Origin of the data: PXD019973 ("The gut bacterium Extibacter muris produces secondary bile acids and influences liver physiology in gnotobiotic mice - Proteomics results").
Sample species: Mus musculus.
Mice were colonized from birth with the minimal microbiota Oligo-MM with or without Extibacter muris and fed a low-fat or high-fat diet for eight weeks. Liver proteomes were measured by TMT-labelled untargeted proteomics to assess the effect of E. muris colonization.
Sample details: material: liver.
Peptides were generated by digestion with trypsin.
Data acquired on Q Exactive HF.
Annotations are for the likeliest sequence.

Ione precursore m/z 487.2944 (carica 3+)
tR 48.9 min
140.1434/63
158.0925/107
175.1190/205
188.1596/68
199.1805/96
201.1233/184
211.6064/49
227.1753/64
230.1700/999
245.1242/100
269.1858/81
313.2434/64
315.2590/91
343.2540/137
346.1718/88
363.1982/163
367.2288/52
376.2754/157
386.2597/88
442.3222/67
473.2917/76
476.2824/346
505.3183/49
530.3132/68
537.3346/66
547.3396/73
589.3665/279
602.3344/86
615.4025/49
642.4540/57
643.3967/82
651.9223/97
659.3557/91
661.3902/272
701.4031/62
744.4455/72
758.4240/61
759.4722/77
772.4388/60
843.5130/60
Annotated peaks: y1-NH3 (158.0925) | y1 (175.1190) | a2 (201.1233) | cleaved tag (230.1700) | y2-NH3 (245.1242) | y3-NH3 (346.1718) | y3 (363.1982) | y4 (476.2824) | int K(+229.16)DG (530.3132) | y5 (589.3665) | int EK(+229.16)D (602.3344) | int K(+229.16)DGL (643.3967) | int EK(+229.16)DG (659.3557) | b4 (701.4031) | b5 (758.4240) | y7 (759.4722)
Putative IDs: {"VEK(+229.16)DGLILTSR": 0.99}
Molecular formula: C61[13C]4H115N16[15N]O20 | Monoisotopic mass: 1458.8609 Da | Explained intensity: 60% | Cleavages seen: 6 of 10 | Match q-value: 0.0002 | Organism: Mus musculus | Measured neutral mass: 1458.861 Da | Order not fixed by the main ion series: V1-D4, T9-S10